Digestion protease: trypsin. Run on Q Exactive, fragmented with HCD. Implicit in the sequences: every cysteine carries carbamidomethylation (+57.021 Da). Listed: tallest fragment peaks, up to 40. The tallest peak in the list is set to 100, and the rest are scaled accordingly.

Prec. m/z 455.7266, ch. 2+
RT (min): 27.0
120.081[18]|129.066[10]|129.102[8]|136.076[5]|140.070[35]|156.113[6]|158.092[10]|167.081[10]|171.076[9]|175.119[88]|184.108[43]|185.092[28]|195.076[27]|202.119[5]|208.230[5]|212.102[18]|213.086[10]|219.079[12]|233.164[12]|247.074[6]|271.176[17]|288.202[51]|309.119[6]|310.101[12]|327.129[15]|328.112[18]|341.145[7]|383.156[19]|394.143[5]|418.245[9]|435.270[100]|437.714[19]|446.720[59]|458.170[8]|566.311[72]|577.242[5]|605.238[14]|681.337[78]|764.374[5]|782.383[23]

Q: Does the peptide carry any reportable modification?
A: No, there is none to report.

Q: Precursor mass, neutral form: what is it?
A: First m/z − 1.00728, then × 2: 909.439 Da.

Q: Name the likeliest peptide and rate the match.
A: QTDMFIR, 99%

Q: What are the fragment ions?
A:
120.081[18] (immonium F)|129.066[10] (none)|129.102[8] (none)|136.076[5] (none)|140.070[35] (none)|156.113[6] (none)|158.092[10] (y1-NH3)|167.081[10] (none)|171.076[9] (none)|175.119[88] (y1)|184.108[43] (none)|185.092[28] (none)|195.076[27] (none)|202.119[5] (a2)|208.230[5] (none)|212.102[18] (b2-H2O)|213.086[10] (b2-NH3)|219.079[12] (internal DM-CO)|233.164[12] (none)|247.074[6] (internal DM)|271.176[17] (y2-NH3)|288.202[51] (y2)|309.119[6] (none)|310.101[12] (none)|327.129[15] (b3-H2O)|328.112[18] (b3-NH3)|341.145[7] (none)|383.156[19] (none)|394.143[5] (internal DMF)|418.245[9] (y3-NH3)|435.270[100] (y3)|437.714[19] (none)|446.720[59] (prec-H2O++)|458.170[8] (b4-H2O)|566.311[72] (y4)|577.242[5] (none)|605.238[14] (b5-H2O)|681.337[78] (y5)|764.374[5] (y6-H2O)|782.383[23] (y6)

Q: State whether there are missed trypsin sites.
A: Zero missed sites.